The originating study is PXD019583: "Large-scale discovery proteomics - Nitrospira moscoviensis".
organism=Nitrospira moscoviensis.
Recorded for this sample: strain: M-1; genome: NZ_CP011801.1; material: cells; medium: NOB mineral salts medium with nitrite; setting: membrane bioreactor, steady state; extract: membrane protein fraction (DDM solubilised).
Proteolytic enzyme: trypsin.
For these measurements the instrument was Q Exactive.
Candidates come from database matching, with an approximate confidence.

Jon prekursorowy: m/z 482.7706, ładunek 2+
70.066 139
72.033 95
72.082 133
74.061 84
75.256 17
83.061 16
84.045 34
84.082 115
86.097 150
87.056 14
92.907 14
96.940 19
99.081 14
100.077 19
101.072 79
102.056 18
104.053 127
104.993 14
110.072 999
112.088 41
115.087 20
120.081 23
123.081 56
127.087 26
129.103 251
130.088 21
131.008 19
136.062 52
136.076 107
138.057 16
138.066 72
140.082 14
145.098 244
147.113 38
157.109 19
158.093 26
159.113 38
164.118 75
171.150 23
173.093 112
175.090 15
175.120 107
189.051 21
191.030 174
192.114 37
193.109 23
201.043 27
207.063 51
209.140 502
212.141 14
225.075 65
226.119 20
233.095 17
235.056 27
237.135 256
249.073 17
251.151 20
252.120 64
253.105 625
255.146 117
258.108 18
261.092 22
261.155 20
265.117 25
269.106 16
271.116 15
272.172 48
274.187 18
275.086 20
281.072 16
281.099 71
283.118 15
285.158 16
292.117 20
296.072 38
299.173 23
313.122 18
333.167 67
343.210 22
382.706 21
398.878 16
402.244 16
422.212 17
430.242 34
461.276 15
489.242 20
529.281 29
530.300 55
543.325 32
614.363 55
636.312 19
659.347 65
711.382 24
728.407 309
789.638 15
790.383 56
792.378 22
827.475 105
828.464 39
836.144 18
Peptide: HVNALSAPR (prob. 0.99)
Chemical formula: C41H69N15O12; Monoisotopic mass: 963.5250 Da; Precursor error: +1.7 ppm; Backbone bonds with an ion: 8 of 8; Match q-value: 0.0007; Neutral mass: 963.527 Da; Peptide ends: one end was not made by the enzyme
Fragment assignments:
110.072 imm H
209.140 a(2)+
728.407 y(7)+
237.135 b(2)+
86.097 imm L/I
70.066 imm P
72.082 imm V
255.146 y(2)-NH3+
175.120 y(1)+
827.475 y(8)+
333.167 b(3)-H2O+
614.363 y(6)+
272.172 y(2)+
112.088 imm R-NH3
430.242 y(4)+
543.325 y(5)+
158.093 y(1)-NH3+
711.382 y(7)-NH3+
299.173 y(6)-NH3++
343.210 y(3)+
157.109 y(1)-H2O+
422.212 b(4)+
285.158 internal VNA
87.056 imm N